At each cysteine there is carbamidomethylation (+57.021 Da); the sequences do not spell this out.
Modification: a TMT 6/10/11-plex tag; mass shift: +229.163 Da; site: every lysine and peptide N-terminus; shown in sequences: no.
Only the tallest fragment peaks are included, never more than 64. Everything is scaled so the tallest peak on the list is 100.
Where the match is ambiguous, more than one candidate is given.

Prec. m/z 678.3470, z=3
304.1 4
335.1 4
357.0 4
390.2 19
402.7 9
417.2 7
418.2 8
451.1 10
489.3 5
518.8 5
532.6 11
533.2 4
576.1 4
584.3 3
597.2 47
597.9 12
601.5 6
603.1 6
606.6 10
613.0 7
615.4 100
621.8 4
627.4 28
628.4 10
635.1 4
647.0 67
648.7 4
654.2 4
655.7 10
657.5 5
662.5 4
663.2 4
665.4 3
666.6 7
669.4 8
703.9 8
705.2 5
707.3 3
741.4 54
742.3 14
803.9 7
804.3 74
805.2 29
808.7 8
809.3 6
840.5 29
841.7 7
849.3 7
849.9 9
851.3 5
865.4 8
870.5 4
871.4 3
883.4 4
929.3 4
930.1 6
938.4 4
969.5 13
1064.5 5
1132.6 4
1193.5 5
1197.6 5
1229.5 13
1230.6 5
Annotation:
304.1 y2
390.2 a2
402.7 b5(2+)
417.2 y3
418.2 b2
532.6 b7(2+)
597.2 b8(2+)
615.4 y10(2+)
627.4 y5
628.4 y5 13C
647.0 b9(2+)
703.9 b10(2+)
741.4 y6
742.3 y6 13C
804.3 b5
805.2 b5 13C
840.5 y7
841.7 y7 13C
849.9 y14-H2O(2+)
865.4 b13(2+)
883.4 b6-H2O
930.1 b14(2+)
969.5 y8
1064.5 b7
1132.6 y9
1193.5 b8
1229.5 y10
1230.6 y10 13C
Leading candidate: STPCEPYEVNPILER [0.99]
Mods: only the fixed ones | Elemental formula: C86[13C]4H142N21[15N]O29S | Precursor mass error: +2.6 ppm | Matched intensity: 75% | Bonds covered: 10 of 14 | Protein's organism: Escherichia coli | Measured neutral mass: 2032.019 Da | Peptide ends: one end was not made by the enzyme | Order taken from the database: S1-T2, P3-E5, P11-I12

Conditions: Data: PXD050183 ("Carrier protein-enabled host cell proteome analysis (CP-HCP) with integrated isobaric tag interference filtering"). Species: Escherichia coli. Recorded for this sample: strain: DH5-alpha; material: cell lysate digest; medium: LB broth. Protease for the digest: trypsin. Spectra from Orbitrap Fusion, fragmentation method CID. MS2 resolution: low (0.5 m/z tolerance).